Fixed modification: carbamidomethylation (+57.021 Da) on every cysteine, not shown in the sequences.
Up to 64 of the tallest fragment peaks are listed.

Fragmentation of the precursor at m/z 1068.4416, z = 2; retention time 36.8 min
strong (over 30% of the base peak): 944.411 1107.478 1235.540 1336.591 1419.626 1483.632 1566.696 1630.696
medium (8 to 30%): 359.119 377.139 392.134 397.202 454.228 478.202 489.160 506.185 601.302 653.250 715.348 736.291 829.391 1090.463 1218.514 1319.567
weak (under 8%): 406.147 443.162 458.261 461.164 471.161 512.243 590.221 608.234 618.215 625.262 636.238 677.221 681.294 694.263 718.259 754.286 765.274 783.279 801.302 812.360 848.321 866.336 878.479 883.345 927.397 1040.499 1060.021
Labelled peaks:
y11	1336.591
y9	1107.478
y13	1630.696
y8	944.411
y13-CH4SO	1566.696
y12	1483.632
y12-CH4SO	1419.626
y10	1235.540
y4	454.228
y10-NH3	1218.514
y7	829.391
b3	377.139
y5	601.302
y11-NH3	1319.567
b4	506.185
y6	715.348
y3	397.202
b5	653.250
b4-NH3	489.160
y9-NH3	1090.463
NDE internal	359.119
b5-NH3	636.238
y7-NH3	812.360
a5	625.262
b7-H2O	883.345
b6-NH3	783.279
y8-NH3	927.397
First choice: FNDEFM[Oxidation]TQYDNNFGYSK
Certainty: confident
Modified residues: oxidation on M6 | Chemical formula: C95H126N22O33S | Matched intensity: 85% | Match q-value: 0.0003 | Protein: Glutamate--glyoxylate aminotransferase 1 (GGAT1, Q9LR30) | Protein positions: 464-480 | Taxon: Arabidopsis thaliana | Precursor neutral mass: 2134.869 Da

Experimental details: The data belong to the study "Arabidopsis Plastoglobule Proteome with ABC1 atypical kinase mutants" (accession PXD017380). The sample derives from Arabidopsis thaliana. The sample: strain: Col-0; time: 2.5 weeks growth; medium: soil, 16 hour photoperiod. Digestion: trypsin. The instrument in this experiment was Q Exactive.